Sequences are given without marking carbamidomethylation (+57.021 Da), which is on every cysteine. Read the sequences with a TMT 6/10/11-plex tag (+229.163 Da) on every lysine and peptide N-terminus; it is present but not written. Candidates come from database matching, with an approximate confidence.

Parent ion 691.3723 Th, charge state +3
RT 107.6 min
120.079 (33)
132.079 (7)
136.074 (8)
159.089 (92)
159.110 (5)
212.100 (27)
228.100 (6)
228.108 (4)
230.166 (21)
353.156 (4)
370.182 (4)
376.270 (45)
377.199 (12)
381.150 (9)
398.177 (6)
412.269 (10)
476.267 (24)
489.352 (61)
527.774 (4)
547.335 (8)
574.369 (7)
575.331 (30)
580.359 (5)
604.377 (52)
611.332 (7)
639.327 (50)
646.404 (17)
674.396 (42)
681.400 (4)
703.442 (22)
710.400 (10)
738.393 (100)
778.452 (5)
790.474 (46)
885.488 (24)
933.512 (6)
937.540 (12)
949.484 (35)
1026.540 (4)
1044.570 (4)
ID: M[Oxidation]VYVPNWFSVDLK (near certain, 99%)
PTMs: oxidation on M1
Molecular formula: C93[13C]8H152N18[15N]2O24S
Calculated monoisotopic mass: 2071.1218 Da
Backbone bonds with an ion: 11 of 12
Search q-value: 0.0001
From protein: WD repeat-containing protein 48 (Wdr48, Q8BH57)
Residues: 413-425
Taxon: Mus musculus
Measured neutral mass: 2071.095 Da
Annotated peaks: y1 (376.270), y2 (489.352), y3 (604.377), y4 (703.442), y5 (790.474), y6 (937.540), b1 (377.199), b2 (476.267), b3 (639.327), b4 (738.393), b6 (949.484), b2-64 (412.269), b3-64 (575.331), b4-64 (674.396), b6-64 (885.488), a3 (611.332), a4 (710.400), internal-PN (212.100), internal-PNW (398.177), Imm-F (120.079), Imm-Y (136.074), Imm-W (159.089), intact tag (230.166)

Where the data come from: Taxon: Mus musculus. Protease for the digest: trypsin. Fragmentation by HCD; spectra measured on Orbitrap Exploris 240.